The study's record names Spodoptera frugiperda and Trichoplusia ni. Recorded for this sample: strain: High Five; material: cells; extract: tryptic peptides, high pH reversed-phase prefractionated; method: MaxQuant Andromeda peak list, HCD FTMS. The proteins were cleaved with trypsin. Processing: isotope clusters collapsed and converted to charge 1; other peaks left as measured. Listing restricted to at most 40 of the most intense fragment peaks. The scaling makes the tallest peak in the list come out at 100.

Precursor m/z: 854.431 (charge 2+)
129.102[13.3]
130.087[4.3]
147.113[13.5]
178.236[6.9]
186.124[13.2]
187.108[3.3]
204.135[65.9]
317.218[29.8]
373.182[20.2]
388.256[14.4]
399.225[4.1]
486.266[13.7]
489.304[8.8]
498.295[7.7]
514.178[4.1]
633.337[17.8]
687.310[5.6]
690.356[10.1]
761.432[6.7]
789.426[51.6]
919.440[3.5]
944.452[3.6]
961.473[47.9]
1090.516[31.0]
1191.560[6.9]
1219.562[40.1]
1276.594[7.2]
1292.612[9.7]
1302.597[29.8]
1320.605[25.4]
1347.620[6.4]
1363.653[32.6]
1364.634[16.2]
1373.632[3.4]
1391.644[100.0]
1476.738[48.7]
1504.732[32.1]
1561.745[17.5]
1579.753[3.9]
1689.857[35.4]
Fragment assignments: 129.102: y1-H2O | 130.087: y1-NH3 | 147.113: y1 | 186.124: y2-H2O | 187.108: y2-NH3 | 204.135: y2 | 317.218: y3 | 373.182: b3 | 388.256: y4 | 486.266: b4 | 489.304: y5 | 633.337: b5 | 690.356: b6 | 761.432: a7 | 789.426: b7 | 919.440: y9 | 944.452: b9-NH3 | 961.473: b9 | 1090.516: b10 | 1191.560: a11 | 1219.562: b11 | 1292.612: a12 | 1302.597: b12-H2O | 1320.605: b12 | 1363.653: a13 | 1373.632: b13-H2O | 1391.644: b13 | 1476.738: a14 | 1504.732: b14 | 1561.745: b15
ID: RTDIFGVGDEETAIGK (0.99)
Neutral mass: 1706.847 Da
Stretches of unproven order: R1-D3, G8-D9